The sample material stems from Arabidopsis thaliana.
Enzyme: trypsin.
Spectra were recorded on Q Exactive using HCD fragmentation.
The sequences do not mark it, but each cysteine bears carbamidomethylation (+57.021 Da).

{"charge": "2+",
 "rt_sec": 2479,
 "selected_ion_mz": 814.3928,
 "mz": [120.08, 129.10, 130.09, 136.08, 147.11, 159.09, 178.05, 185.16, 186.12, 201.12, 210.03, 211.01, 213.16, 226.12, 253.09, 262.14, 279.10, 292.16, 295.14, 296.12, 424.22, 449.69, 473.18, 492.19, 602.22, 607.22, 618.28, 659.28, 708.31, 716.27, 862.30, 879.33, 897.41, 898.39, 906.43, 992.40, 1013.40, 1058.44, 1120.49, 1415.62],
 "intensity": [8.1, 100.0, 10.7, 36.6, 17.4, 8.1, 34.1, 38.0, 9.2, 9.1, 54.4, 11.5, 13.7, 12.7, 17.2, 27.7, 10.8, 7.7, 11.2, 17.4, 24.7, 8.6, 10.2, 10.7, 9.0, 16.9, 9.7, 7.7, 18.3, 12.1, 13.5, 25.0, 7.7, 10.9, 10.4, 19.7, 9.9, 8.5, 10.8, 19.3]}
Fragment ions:
  296.12 y2 +NY
  424.22 y3 +K
  1415.62 y11
  708.31 y11^2
  213.16 b2 +VI
  279.10 y2-NH3
  185.16 a2
  473.18 internal PSQC
  602.22 internal PSQCE
  716.27 internal PSQCEN
  136.08 immonium Y
Putative peptide: VIPSQCENYIKNY
Reliability: likely, 70%
Alternatives: anything else (long shot, 30%)
Precursor neutral mass: 1626.771 Da